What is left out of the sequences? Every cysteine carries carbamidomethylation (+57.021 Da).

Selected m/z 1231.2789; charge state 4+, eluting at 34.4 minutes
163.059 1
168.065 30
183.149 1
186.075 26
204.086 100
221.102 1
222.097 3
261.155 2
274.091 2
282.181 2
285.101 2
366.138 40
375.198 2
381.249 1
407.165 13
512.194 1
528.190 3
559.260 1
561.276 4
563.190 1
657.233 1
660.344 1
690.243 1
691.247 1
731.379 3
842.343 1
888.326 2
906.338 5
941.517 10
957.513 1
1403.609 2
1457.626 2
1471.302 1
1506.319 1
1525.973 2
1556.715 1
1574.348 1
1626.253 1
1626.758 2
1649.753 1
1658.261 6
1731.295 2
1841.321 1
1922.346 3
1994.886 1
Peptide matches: unidentified
Precursor neutral mass: 4921.086 Da

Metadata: Enzyme: trypsin. Precursors were fragmented using HCD.